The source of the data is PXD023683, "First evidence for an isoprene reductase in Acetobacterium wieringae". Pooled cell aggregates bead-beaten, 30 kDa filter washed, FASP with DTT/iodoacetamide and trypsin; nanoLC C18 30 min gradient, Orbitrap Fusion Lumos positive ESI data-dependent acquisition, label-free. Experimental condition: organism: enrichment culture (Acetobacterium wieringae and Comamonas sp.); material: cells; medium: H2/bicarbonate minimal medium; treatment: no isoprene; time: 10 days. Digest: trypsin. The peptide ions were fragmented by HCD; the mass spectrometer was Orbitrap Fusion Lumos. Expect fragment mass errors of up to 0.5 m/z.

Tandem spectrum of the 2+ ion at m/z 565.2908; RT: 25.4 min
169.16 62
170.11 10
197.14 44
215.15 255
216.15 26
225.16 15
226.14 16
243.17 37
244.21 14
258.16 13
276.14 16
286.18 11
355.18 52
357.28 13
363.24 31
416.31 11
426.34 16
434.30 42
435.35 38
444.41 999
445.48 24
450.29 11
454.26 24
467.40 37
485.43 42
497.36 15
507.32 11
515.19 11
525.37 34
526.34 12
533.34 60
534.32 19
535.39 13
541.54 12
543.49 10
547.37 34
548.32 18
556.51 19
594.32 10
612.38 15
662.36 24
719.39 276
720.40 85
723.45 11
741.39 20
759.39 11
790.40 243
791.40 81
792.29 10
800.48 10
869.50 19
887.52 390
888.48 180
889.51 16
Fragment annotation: {"a2": 215.15, "b2": 243.17, "y3": 363.24, "y4": 434.30, "y9^2+": 444.41, "y5": 533.34, "y5 iso1": 534.32, "y6": 662.36, "y7": 719.39, "y7 iso1": 720.40, "y8": 790.40, "y8 iso1": 791.40, "y9": 887.52, "y9 iso1": 888.48}
Possible sequences: {"EIPAGEVASEK": "99%"}
Modifications: none
Chemical formula: C48H80N12O19
Explained intensity: 77%
Bond coverage: 7 of 10
Order not shown by the fragments: E1-I2, S9-K11